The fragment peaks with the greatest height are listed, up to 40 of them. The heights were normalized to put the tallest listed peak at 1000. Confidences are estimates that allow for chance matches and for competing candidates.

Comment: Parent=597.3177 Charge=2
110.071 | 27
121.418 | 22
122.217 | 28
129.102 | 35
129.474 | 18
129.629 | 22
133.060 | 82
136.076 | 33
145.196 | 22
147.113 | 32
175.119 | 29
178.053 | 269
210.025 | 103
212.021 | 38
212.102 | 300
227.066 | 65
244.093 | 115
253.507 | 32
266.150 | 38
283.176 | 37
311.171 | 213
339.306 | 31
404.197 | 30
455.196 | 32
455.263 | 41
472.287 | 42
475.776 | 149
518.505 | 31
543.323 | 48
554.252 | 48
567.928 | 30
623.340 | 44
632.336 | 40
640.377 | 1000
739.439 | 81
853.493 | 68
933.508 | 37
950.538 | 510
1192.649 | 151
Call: DQPNVPAPLSR - 99%
Mods: none
Theoretical neutral mass: 1192.6200 Da
Precursor error: +0.7 ppm
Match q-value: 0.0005
Source protein: RH42690p (Dmel\CG3198, Q9W3X8)
Residues: 115-125
Organism: Drosophila melanogaster
Neutral mass: 1192.621 Da
Marked peaks:
mz,ion
175.119,y(1)
472.287,y(4)
543.323,y(5)
640.377,y(6)
739.439,y(7)
853.493,y(8)
950.538,y(9)
475.776,y(9)++
244.093,b(2)
455.196,b(4)
554.252,b(5)
455.263,y(4)-NH3
623.340,y(6)-NH3
933.508,y(9)-NH3
227.066,b(2)-NH3
212.102,internal PN
266.150,internal PAP
311.171,internal PNV

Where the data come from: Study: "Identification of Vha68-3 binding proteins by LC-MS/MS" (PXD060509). The sample was taken from Drosophila melanogaster. The study identifies proteins that bind Vha68-3 in Drosophila S2 cells. HA-tagged Vha68-3 was expressed and immunoprecipitated with anti-HA beads, and bound proteins were identified by label-free LC-MS/MS and compared with a control immunoprecipitation. Sample conditions: strain: S2 cell line; material: cells; extract: anti-HA immunoprecipitate, in-gel digest. Protease: trypsin. The instrument in this experiment was Orbitrap Fusion Lumos. Peaks come from MaxQuant's processed lists, in which most multiply charged fragments are given as 1+.